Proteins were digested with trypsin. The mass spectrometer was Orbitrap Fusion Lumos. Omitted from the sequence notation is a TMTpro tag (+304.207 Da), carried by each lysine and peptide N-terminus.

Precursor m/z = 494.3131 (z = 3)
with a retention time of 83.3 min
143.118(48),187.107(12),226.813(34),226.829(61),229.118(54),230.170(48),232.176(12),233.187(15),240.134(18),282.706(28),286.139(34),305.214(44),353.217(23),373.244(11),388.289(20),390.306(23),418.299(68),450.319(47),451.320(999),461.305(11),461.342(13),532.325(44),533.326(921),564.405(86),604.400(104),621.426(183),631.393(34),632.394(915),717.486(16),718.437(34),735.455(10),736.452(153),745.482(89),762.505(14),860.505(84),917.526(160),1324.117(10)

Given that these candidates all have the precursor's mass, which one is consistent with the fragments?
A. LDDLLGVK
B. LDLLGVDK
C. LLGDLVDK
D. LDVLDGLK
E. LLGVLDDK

(D)
The number of matched b and y ions is 4 for A, 4 for B, 3 for C, 12 for D and 3 for E.

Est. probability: 0.99
Ion assignments:
451.320,y1
533.326,b2
632.394,b3
621.426,y3
917.526,b6
736.452,y4
604.400,a3
745.482,b4
564.405,y2
860.505,b5
418.299,b1
229.118,int. LD
305.214,whole tag
532.325,y7 2+
286.139,int. LDG
718.437,y4-H2O
282.706,y2 2+
390.306,a1
717.486,a4